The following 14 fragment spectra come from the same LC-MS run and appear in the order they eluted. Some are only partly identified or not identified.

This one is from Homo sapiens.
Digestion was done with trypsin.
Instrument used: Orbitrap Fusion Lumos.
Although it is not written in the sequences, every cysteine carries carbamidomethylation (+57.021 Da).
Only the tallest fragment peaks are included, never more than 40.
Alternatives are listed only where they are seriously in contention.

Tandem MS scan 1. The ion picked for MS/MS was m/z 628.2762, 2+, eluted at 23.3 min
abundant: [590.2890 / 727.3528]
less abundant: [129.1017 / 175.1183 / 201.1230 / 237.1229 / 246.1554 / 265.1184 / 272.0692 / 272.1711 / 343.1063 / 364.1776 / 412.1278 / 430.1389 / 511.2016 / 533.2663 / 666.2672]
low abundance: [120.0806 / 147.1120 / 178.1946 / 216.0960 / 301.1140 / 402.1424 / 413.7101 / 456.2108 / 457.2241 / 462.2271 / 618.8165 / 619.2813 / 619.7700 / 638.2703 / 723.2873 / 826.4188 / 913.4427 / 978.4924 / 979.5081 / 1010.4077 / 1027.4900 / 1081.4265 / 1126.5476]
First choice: CQ[Ammonia-loss]ASVHGASEAR - 0.75; alternatively something else - 0.25
Fragment annotation: 175.12 y1 | 216.10 internal GAS | 246.16 y2 | 272.07 b2 | 343.11 b3 | 364.18 y7^2 | 402.14 a4 | 412.13 b4-18 | 413.71 y8^2 | 430.14 b4 | 457.22 y9^2 | 462.23 y4 | 511.20 b5-18 | 533.27 y5 | 590.29 y6 | 619.77 prec-17^2 | 638.27 a6 | 666.27 b6 | 723.29 b7 | 727.35 y7 | 826.42 y8 | 913.44 y9 | 1010.41 b10 | 1081.43 b11

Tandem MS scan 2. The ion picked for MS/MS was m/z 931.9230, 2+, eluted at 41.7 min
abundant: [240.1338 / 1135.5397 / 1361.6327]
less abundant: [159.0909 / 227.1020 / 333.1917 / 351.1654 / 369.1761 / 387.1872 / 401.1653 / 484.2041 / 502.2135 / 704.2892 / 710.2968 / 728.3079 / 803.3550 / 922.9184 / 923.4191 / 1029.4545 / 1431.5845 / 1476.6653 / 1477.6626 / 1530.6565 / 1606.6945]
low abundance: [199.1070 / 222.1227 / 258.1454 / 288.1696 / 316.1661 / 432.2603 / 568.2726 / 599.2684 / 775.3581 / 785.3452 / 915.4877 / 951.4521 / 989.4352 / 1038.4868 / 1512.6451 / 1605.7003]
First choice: EKEDPEPSTD[Dehydrated]GTYVWK - 0.50; alternatively EKEDPEPSTDGT[Dehydrated]YVWK - 0.20; alternatively EKEDPEPST[Dehydrated]DGTYVWK - 0.20; alternatively something else - 0.10
Same sequence; the site is what is uncertain.
From protein: Prenylcysteine oxidase 1 (PCYOX1, Q9UHG3)
Position in protein: 391-406
Fragment annotation (first sequence): 159.09 Imm-W | 199.11 internal PE-28 | 227.10 internal PE | 240.13 b2-18 | 258.15 b2 | 316.17 y2-17 | 333.19 y2 | 369.18 b3-18 | 387.19 b3 | 432.26 y3 | 484.20 b4-18 | 502.21 b4 | 568.27 y10^2 | 599.27 b5 | 710.30 b6-18 | 728.31 b6 | 803.36 y14^2 | 922.92 prec-18^2 | 923.42 prec-17^2 | 951.45 y8 | 1038.49 y9 | 1135.54 y10 | 1361.63 y12 | 1431.58 b13 | 1476.67 y13 | 1477.66 y13 M+1 | 1512.65 b14-18 | 1530.66 b14 | 1605.70 y14 | 1606.69 y14 M+1

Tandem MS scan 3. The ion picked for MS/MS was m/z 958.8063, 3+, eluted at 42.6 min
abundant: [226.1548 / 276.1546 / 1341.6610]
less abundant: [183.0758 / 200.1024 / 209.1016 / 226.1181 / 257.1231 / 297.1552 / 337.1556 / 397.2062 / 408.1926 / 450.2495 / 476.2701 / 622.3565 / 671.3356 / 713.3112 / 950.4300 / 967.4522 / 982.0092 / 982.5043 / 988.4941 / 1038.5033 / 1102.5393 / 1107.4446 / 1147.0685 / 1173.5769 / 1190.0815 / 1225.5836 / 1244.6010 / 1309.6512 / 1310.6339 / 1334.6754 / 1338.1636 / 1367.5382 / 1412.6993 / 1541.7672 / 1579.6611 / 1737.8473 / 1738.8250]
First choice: AQGPAASAEEPKPVEAPAANSD[Dehydrated]QTVTVKE - 0.55; alternatively AQGPAASAEEPKPVEAPAANSDQT[Dehydrated]VTVKE - 0.20; alternatively AQGPAASAEEPKPVEAPAANS[Dehydrated]DQTVTVKE - 0.15
Same sequence; the site is what is uncertain.
From protein: Brain acid soluble protein 1 (BASP1, P80723)
Position in protein: 199-227
Fragment annotation (first sequence): 183.08 b2-17 | 200.10 b2 | 226.12 internal GPA | 226.15 internal PK | 257.12 b3 | 276.15 y2 | 297.16 internal GPAA | 337.16 b4-17 | 397.21 internal PVEA | 408.19 b5-17 | 476.27 y4 | 622.36 internal PKPVEA | 671.34 y13^2 | 982.01 y19^2 | 982.50 y19^2 M+1 | 988.49 y9 | 1102.54 y10 | 1173.58 y11 | 1190.08 y23^2 | 1225.58 y24^2 | 1244.60 y12 | 1309.65 y26^2 | 1338.16 y27^2 | 1341.66 y13 | 1412.70 y14 | 1737.85 y17

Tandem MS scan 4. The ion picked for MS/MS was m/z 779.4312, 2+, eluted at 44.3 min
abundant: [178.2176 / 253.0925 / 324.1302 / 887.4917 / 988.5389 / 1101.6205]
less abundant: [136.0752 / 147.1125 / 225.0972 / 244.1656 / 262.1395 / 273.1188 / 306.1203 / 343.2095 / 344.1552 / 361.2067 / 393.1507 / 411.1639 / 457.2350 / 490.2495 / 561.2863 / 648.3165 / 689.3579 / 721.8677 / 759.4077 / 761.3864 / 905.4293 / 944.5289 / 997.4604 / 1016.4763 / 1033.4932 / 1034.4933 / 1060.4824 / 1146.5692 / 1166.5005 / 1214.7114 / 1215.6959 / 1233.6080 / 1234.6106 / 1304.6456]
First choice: GSQALLTPTSADKLR - 0.90
Modifications: none
Formula: C66H116N20O23
Error: -2.8 ppm
Matched intensity: 33%
From protein: 2-hydroxyacyl-CoA lyase 2 (ILVBL, A1L0T0)
Position in protein: 291-305
Fragment annotation: 273.12 b3 | 344.16 b4 | 457.24 b5 | 887.49 y8 | 988.54 y9 | 1101.62 y10 | 1214.71 y11

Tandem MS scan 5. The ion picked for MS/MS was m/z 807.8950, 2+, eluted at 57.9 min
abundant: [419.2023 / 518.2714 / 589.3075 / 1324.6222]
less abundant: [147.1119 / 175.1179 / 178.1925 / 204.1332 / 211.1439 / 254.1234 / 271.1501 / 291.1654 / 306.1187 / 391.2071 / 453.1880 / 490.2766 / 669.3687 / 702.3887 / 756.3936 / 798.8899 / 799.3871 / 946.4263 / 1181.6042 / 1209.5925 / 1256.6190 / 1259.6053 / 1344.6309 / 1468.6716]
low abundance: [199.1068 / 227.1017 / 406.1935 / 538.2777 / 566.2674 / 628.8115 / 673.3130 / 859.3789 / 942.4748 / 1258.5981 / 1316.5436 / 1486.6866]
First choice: NRPTSISWD[Dehydrated]GLDSGK - 0.85; alternatively something else - 0.15
Modifications: dehydration on D9
Formula: C69H107N21O24
Error: -2.7 ppm
Matched intensity: 44%
From protein: Phosphatidylethanolamine-binding protein 1 (PEBP1, P30086)
Position in protein: 48-62
Fragment annotation: 147.11 y1 | 199.11 internal PT | 204.13 y2 | 254.12 b2-17 | 271.15 b2 | 291.17 y3 | 406.19 y4 | 538.28 b5-18 | 669.37 b6 | 673.31 y7 | 756.39 b7 | 798.89 prec-18^2 | 799.39 prec-17^2 | 859.38 y8 | 942.47 b8 | 946.43 y9 | 1181.60 a11 | 1209.59 b11 | 1324.62 b12 | 1344.63 y13 | 1468.67 b14

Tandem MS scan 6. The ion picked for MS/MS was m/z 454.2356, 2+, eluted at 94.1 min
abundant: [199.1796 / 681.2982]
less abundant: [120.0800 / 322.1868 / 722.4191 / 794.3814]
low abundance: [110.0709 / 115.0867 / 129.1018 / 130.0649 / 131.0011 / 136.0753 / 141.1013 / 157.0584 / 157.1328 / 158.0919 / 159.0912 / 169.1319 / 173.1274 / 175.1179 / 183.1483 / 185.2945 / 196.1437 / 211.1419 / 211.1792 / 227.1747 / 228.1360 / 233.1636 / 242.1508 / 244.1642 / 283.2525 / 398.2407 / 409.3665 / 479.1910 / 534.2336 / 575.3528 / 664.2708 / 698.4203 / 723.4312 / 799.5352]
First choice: IIFD[Dehydrated]DFR - 0.45; alternatively IIFDD[Dehydrated]FR - 0.45
Same sequence; the site is what is uncertain.
From protein: Dolichyl-diphosphooligosaccharide--protein glycosyltransferase subunit STT3A (STT3A, P46977)
Position in protein: 500-506
Fragment annotation (first sequence): 120.08 Imm-F | 158.09 y1-17 | 175.12 y1 | 199.18 a2 | 227.17 b2 | 322.19 y2 | 534.23 y4 | 664.27 y5-17 | 681.30 y5 | 794.38 y6

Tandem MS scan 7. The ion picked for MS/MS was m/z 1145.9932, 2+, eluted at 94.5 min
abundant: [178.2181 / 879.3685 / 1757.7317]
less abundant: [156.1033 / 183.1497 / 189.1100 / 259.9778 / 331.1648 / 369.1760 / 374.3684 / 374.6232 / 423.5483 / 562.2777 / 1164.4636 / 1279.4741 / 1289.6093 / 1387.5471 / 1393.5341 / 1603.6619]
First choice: DLTGFPGPLNDQDN[Deamidated]EDCINR - 0.70; alternatively DLTGFPGPLNDQ[Deamidated]DNEDCINR - 0.15; alternatively something else - 0.15
Same sequence; the site is what is uncertain.
From protein: Alpha-2-macroglobulin (A2M, P01023)
Position in protein: 626-645
Fragment annotation (first sequence): 369.18 b4-18 | 562.28 y4 | 879.37 y15^2 | 1164.46 y9 | 1279.47 y10 | 1393.53 y11 | 1603.66 y13 | 1757.73 y15

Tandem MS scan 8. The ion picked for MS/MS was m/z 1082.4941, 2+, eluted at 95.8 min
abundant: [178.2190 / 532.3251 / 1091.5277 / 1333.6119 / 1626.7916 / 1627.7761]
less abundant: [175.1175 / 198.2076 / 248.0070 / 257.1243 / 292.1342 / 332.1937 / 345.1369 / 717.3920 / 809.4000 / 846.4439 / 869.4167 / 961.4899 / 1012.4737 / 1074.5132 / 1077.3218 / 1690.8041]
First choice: SEQQPLM[Oxidation]GWEDEGQPFIR selected as M+1 - 0.85; alternatively something else - 0.15
Modifications: oxidation on M7
Formula: C94H139N25O32S
Matched intensity: 49%
From protein: Sodium/potassium/calcium exchanger 5 (SLC24A5, Q71RS6)
Position in protein: 242-259
Fragment annotation: 175.12 y1 | 257.12 internal QQ | 345.14 b3 | 532.33 y4 | 717.39 y6 | 846.44 y7 | 961.49 y8 | 1333.61 y11 | 1626.79 y14-64 | 1690.80 y14

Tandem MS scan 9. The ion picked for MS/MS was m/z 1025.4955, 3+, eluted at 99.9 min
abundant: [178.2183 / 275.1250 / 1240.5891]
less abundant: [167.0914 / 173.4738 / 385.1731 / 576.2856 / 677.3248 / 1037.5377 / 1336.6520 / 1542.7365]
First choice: HHQHALDVVNMAITEHPENFNLMFTK selected as M+1 - 0.60; alternatively something else - 0.40
Fragment annotation: 275.13 b2 | 385.17 b3-18 | 576.29 b10^2 | 677.32 b12^2 | 1037.54 b9 | 1240.59 y10

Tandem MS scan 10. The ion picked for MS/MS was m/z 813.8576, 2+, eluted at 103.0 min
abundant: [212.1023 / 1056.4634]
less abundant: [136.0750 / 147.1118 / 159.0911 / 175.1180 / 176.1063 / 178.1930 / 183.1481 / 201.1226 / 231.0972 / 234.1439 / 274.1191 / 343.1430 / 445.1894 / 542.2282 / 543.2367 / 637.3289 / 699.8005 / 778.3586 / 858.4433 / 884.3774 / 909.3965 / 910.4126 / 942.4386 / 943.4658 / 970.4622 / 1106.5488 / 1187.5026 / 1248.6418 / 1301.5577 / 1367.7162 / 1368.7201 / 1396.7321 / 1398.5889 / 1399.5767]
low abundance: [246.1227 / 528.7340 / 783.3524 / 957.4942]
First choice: DIPNMFMDSAGS[Formyl]VSK - 0.45; alternatively DIPNMFMDS[Formyl]AGSVSK - 0.40; alternatively something else - 0.15
Same sequence; the site is what is uncertain.
From protein: Erlin-2 (ERLIN2, O94905)
Position in protein: 300-314
Fragment annotation (first sequence): 147.11 y1 | 201.12 a2 | 234.14 y2 | 343.14 internal PNM | 528.73 y10^2 | 699.80 y13^2 | 778.36 y8 | 909.40 y9 | 1056.46 y10 | 1187.50 y11 | 1301.56 y12 | 1398.59 y13

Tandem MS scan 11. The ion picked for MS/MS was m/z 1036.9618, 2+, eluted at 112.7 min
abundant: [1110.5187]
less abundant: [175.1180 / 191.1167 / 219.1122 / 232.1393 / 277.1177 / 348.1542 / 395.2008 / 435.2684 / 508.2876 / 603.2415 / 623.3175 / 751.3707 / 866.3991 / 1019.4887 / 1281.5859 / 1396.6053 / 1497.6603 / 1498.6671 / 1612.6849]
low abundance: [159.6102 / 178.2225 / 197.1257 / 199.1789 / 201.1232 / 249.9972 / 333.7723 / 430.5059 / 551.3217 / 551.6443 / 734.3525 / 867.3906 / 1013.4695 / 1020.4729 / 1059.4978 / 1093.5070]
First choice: AFELDTDGNPFDQDIYGR - 0.99
Modifications: none
Formula: C91H129N23O33
Error: -1.6 ppm
Matched intensity: 79%
From protein: Serpin H1 (SERPINH1, P50454)
Position in protein: 356-373
Fragment annotation: 175.12 y1 | 191.12 a2 | 219.11 b2 | 232.14 y2 | 277.12 internal FE | 348.15 b3 | 395.20 y3 | 508.29 y4 | 603.24 internal PFDQD | 623.32 y5 | 734.35 y6-17 | 751.37 y6 | 866.40 y7 | 1013.47 y8 | 1093.51 y9-17 | 1110.52 y9 | 1281.59 y11 | 1396.61 y12 | 1497.66 y13 | 1498.67 y13 M+1 | 1612.68 y14

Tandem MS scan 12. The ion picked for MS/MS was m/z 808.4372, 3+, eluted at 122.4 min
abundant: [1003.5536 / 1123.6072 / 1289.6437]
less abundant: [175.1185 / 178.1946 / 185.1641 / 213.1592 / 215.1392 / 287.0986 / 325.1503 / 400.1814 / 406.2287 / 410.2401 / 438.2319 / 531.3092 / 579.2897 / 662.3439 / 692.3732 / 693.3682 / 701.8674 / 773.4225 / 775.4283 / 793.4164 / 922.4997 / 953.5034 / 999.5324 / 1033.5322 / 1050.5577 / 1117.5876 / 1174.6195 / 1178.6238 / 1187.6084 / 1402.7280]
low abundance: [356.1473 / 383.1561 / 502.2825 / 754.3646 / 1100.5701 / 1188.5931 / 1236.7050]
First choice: ELRPTLNELGISTPEELGLDKV - 0.90
Modifications: none
Formula: C106H179N27O37
Error: -2.4 ppm
Matched intensity: 22%
From protein: Cytochrome c oxidase subunit 5A, mitochondrial (COX5A, P20674)
Position in protein: 129-150
Fragment annotation: 215.14 a2 | 531.31 y5 | 953.50 b8 | 999.53 y9 | 1100.57 y10 | 1123.61 b10 | 1187.61 y11 | 1236.71 b11

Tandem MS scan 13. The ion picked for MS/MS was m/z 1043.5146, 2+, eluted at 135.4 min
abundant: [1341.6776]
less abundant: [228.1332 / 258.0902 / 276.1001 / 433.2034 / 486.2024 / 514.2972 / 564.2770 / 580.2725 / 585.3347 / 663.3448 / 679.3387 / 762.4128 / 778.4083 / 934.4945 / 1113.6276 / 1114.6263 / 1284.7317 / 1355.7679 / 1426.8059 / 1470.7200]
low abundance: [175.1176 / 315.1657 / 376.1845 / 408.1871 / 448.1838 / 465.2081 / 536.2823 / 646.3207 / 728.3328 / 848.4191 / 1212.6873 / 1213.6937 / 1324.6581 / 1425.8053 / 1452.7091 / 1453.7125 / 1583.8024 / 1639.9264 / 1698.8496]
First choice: GMSLNLEPD[Dehydrated]NVGVVVFGNDK - 0.85; alternatively something else - 0.15
Modifications: dehydration on D9
Formula: C91H144N24O30S
Error: -2.6 ppm
Matched intensity: 65%
From protein: ATP synthase F(1) complex subunit alpha, mitochondrial (ATP5F1A, P25705)
Position in protein: 104-123
Fragment annotation: 228.13 internal LN | 258.09 b3-18 | 276.10 b3 | 315.17 internal SLN | 376.18 y3 | 408.19 internal PD[Dehydrated]NV | 433.20 y4 | 465.21 internal PD[Dehydrated]NVG | 486.20 b5-17 | 564.28 internal PD[Dehydrated]NVGV | 580.27 y5 | 679.34 y6 | 728.33 b7-17 | 778.41 y7 | 934.49 y9 | 1324.66 y13-17 | 1341.68 y13 | 1452.71 y14-18 | 1453.71 y14-18 M+1 | 1470.72 y14 | 1583.80 y15

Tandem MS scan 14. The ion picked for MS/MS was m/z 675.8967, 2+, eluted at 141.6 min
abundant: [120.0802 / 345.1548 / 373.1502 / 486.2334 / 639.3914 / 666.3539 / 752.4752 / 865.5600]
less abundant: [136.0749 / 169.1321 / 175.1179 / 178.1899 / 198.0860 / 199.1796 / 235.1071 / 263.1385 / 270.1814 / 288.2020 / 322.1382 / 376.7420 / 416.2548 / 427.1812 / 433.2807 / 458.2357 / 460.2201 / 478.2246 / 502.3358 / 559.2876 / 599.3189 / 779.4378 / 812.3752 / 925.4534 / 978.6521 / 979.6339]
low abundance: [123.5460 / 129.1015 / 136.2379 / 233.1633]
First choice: [Glu->pyro-Glu]-EGGFLLLHTLLR - 0.75; alternatively something else - 0.25
Fragment annotation: 120.08 Imm-F | 175.12 y1 | 198.09 a3 | 288.20 y2 | 345.15 a4 | 373.15 b4 | 376.74 y6^2 | 433.28 y7^2 | 458.24 a5 | 486.23 b5 | 502.34 y4 | 599.32 b6 | 639.39 y5 | 752.48 y6 | 865.56 y7 | 978.65 y8